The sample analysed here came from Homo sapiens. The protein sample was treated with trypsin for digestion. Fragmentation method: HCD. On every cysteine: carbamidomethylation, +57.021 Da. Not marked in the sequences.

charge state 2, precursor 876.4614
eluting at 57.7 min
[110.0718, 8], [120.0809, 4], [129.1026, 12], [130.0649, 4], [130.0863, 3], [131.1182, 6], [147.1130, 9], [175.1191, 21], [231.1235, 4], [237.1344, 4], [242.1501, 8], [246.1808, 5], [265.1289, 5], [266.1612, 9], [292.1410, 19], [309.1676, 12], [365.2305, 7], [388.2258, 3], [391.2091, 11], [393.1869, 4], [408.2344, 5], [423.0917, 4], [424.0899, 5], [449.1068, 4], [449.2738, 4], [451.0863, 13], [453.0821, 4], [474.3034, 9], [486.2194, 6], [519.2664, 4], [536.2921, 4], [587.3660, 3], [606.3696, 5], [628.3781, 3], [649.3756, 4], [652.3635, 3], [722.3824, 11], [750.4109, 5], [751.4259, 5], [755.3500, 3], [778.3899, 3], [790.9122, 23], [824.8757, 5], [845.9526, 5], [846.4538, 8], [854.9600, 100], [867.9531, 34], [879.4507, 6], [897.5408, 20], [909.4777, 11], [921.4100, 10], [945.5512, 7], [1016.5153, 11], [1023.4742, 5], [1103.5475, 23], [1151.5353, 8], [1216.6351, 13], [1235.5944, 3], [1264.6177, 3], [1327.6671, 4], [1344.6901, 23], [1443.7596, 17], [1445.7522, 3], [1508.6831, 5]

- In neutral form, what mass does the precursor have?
  1750.908 Da, the result of (m/z minus 1.00728) times 2.

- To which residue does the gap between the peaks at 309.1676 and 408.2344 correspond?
  Difference 99.0668, in line with valine (V) (residue mass 99.0684).

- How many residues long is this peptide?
  14 amino acid residues.

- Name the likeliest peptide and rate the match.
  1. (carb)-KHVQLSHEFESLVR	98%

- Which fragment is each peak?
  imm. H	110.0718
imm. F	120.0809
y1	175.1191
internal-HV	237.1344
internal-QL	242.1501
b2-NH3	292.1410
b2	309.1676
b3-NH3	391.2091
b3	408.2344
y4	474.3034
b4-NH3	519.2664
b4	536.2921
b5	649.3756
y12 2+	722.3824
y6	750.4109
y13 2+	790.9122
p-NH3 2+	867.9531
y7	879.4507
y8	1016.5153
y9	1103.5475
y10	1216.6351
y11-NH3	1327.6671
y11	1344.6901
y12	1443.7596

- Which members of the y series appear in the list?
  y1, y4, y6, y7, y8, y9, y10, y11, y12 and y13.

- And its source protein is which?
  Aromatic-L-amino-acid decarboxylase (DDC, P20711), residues 380 to 393.